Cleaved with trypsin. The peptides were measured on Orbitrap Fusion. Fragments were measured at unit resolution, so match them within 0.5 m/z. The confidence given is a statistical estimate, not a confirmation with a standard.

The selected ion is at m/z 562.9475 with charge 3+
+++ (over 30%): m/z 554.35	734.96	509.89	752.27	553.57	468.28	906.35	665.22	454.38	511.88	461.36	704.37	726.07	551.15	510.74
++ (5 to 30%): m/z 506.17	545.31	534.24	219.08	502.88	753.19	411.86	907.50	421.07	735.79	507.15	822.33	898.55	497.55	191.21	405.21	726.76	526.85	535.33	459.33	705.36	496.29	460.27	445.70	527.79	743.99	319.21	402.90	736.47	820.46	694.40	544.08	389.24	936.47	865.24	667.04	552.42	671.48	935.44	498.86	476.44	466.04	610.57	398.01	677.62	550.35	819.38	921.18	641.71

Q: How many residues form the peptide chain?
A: Residues: 15.

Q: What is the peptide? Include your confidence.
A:
  FAPHIQQLSMESNGK (99%)

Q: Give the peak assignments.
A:
405.21,y4
534.24,y5 +E
665.22,y6 +M
752.27,y7 +S
865.24,y8 +L
497.55,y9(2+) +Q
734.96,y13(2+)
219.08,b2 +FA
694.40,b6
822.33,b7 +Q
411.86,b7(2+)
935.44,b8 +L
468.28,b8(2+)
511.88,b9(2+) +S
641.71,b11(2+) +ME
753.19,y7+i

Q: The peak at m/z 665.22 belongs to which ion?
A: m/z 665.22 is due to y6, that is, the last 6 residues (MESNGK), charge 1+.